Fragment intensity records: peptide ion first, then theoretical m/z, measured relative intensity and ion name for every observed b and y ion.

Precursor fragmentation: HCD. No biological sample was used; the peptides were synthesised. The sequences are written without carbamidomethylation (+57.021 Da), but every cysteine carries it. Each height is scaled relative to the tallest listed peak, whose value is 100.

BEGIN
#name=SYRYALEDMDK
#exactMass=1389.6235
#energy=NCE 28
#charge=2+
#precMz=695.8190
# Mass	rel_int	Ion
147.113	40	y1
251.103	4	b2
262.140	44	y2
393.180	45	y3
407.204	9	b3
499.733	8	b8^2+
508.207	21	y4
570.267	4	b4
570.771	1	y9^2+
622.766	1	b10^2+
637.250	8	y5
641.304	12	b5
652.303	1	y10^2+
750.334	7	y6
754.388	19	b6
821.371	5	y7
883.431	31	b7
984.434	9	y8
998.458	100	b8
1129.498	30	b9
1244.525	61	b10
END

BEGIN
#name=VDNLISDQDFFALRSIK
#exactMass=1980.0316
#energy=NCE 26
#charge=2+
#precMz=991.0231
# Mass	rel_int	Ion
147.113	8	y1
215.103	3	b2
260.197	2	y2
329.146	42	b3
347.229	11	y3
442.230	70	b4
503.330	18	y4
555.314	38	b5
612.840	1	y10^2+
616.414	11	y5
642.346	6	b6
687.451	16	y6
713.870	17	y12^2+
757.373	15	b7
770.412	19	y13^2+
817.912	1	b14^2+
826.954	13	y14^2+
834.520	14	y7
861.428	7	b15^2+
883.975	100	y15^2+
885.431	4	b8
917.970	4	b16^2+
941.489	14	y16^2+
981.588	43	y8
1000.458	15	b9
1096.615	14	y9
1147.527	3	b10
1224.674	37	y10
1294.595	2	b11
1339.700	16	y11
1365.632	2	b12
1426.733	79	y12
1478.716	1	b13
1539.817	27	y13
1634.817	2	b14
1834.933	5	b16
END

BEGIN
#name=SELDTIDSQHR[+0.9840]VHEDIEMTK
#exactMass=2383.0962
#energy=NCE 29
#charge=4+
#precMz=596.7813
# Mass	rel_int	Ion
147.113	7	y1
217.082	100	b2
248.160	6	y2
330.166	21	b3
379.201	6	y3
445.193	2	b4
501.732	3	y8^2+
508.244	2	y4
551.266	11	y9^2+
613.628	10	y15^3+
621.328	6	y5
629.808	2	y10^2+
647.311	21	y16^3+
685.653	26	y17^3+
698.338	7	y11^2+
723.348	46	y18^3+
736.355	2	y6
760.360	6	b13^2+
766.362	2	y19^3+
805.883	10	y13^2+
863.397	33	y14^2+
865.397	7	y7
919.939	8	y15^2+
970.463	10	y16^2+
1002.456	7	y8
1003.458	3	b17^2+
1027.976	8	y17^2+
1101.525	3	y9
END

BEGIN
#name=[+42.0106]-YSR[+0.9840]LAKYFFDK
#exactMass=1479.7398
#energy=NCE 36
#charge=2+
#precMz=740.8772
# Mass	rel_int	Ion
147.113	72	y1
262.140	84	y2
293.113	35	b2
409.208	73	y3
450.198	27	b3
556.277	72	y4
563.282	9	b4
719.340	74	y5
847.435	57	y6
918.472	100	y7
1031.556	90	y8
END

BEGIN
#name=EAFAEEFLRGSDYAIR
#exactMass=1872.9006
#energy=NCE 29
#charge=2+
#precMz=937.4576
# Mass	rel_int	Ion
175.119	31	y1
201.087	7	b2
348.155	8	b3
359.240	3	y3
419.193	2	b4
522.303	100	y4
548.235	2	b5
599.322	15	y10^2+
663.844	21	y11^2+
677.278	3	b6
763.884	2	y13^2+
781.384	18	y7
837.418	3	y14^2+
872.936	16	y15^2+
1093.531	5	b9
1352.612	62	b12
1586.712	3	b14
1699.796	10	b15
END

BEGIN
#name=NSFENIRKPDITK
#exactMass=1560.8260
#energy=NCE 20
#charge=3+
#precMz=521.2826
# Mass	rel_int	Ion
147.113	2	y1
202.082	25	b2
349.151	3	b3
361.245	3	y3
495.262	2	b8^2+
542.827	5	y9^2+
573.324	3	y5
601.302	5	b10^2+
607.349	22	y10^2+
680.883	100	y11^2+
708.367	3	b12^2+
724.399	38	y12^2+
END

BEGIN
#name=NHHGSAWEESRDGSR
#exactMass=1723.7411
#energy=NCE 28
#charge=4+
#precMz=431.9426
# Mass	rel_int	Ion
175.119	4	y1
195.088	7	b3^2+
223.598	4	b4^2+
252.109	7	b2
267.114	12	b5^2+
302.633	4	b6^2+
319.172	12	y3
339.170	31	y6^2+
374.504	4	y9^3+
389.168	5	b3
395.673	4	b7^2+
403.691	30	y7^2+
434.199	3	y4
446.189	3	b4
460.194	4	b8^2+
468.212	100	y8^2+
491.887	4	y13^3+
533.221	6	b5
537.573	4	y14^3+
561.252	61	y9^2+
596.771	20	y10^2+
604.259	12	b6
640.287	4	y11^2+
668.797	7	y12^2+
790.338	3	b7
END

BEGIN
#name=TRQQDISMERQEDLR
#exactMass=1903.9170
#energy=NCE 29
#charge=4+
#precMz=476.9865
# Mass	rel_int	Ion
175.119	3	y1
257.640	2	b4^2+
258.156	4	b2
288.203	51	y2
315.154	14	b5^2+
386.215	5	b3
408.720	4	y6^2+
415.212	2	b7^2+
473.241	8	y7^2+
514.273	6	b4
538.761	18	y8^2+
582.277	100	y9^2+
629.300	49	b5
638.819	12	y10^2+
660.331	2	y5
696.333	6	y11^2+
742.384	3	b6
END

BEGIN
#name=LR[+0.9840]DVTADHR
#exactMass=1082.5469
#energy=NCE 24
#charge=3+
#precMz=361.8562
# Mass	rel_int	Ion
156.593	13	y2^2+
175.119	14	y1
214.106	7	y3^2+
249.625	11	y4^2+
271.176	9	b2
300.148	55	y5^2+
312.178	100	y2
349.683	33	y6^2+
386.203	9	b3
407.196	99	y7^2+
427.205	31	y3
455.225	3	b8^2+
485.272	7	b4
485.739	6	y8^2+
498.242	45	y4
599.290	71	y5
698.358	6	y6
813.385	5	y7
END

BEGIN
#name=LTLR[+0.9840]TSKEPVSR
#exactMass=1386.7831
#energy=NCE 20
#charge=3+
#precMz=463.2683
# Mass	rel_int	Ion
215.139	23	b2
229.640	13	y4^2+
262.151	2	y2
358.208	1	y6^2+
361.219	2	y3
401.245	3	b7^2+
401.725	2	y7^2+
452.248	14	y8^2+
458.272	31	y4
465.766	13	b8^2+
485.308	1	b4
530.791	15	y9^2+
587.333	100	y10^2+
637.857	62	y11^2+
801.483	1	b7
903.489	2	y8
930.525	3	b8
END

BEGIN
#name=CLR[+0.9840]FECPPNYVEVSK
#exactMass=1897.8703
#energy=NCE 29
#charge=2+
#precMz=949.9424
# Mass	rel_int	Ion
147.113	3	y1
234.145	15	y2
274.122	34	b2
333.213	8	y3
431.207	31	b3
462.256	15	y4
516.772	3	y9^2+
561.324	6	y5
578.276	5	b4
596.787	3	y10^2+
707.318	6	b5
724.388	5	y6
838.430	2	y7
867.349	2	b6
935.483	13	y8
1032.536	100	y9
1192.567	31	y10
1321.609	19	y11
1468.678	25	y12
END